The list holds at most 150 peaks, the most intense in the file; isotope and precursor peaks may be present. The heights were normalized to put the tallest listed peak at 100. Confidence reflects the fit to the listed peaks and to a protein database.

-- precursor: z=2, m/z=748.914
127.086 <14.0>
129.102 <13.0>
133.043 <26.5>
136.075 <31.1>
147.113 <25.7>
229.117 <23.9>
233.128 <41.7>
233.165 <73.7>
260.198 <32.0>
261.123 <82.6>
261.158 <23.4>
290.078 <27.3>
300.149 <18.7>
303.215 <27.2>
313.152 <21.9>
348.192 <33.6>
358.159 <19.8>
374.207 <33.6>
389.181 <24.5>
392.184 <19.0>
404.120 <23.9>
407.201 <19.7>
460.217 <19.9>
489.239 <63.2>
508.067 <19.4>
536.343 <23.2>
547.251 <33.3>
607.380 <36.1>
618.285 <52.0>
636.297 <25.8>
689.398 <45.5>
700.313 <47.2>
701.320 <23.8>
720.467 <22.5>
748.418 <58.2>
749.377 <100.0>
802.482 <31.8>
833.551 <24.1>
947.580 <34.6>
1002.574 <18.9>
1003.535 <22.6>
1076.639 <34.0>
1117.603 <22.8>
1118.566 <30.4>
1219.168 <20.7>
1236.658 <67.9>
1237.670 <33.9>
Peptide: LFC[Carbamidomethyl]ENILAYLIK [confident]
PTMs: carbamidomethylation on C3
Elemental formula: C71H113N15O18S
Calculated mass: 1495.8109 Da
Intensity explained: 36%
Taxon: Saccharomyces cerevisiae
Order taken from the database: L1-F2, Y9-L10
Fragment matches:
mz,ion
233.17,a2
1236.66,y10
607.38,y5
947.58,y8
1076.64,y9
1237.67,y10 isotope
348.19,internal LAY
260.20,y2
136.08,Imm-Y
133.04,Imm-C(cam)
147.11,y1
833.55,y7
404.12,internal C[Carbamidomethyl]EN
261.16,b2
536.34,y4
720.47,y6
129.10,y1-H2O

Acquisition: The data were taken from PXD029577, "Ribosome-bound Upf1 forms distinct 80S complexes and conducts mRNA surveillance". The sample was taken from Saccharomyces cerevisiae. Enzyme used for proteolysis: trypsin.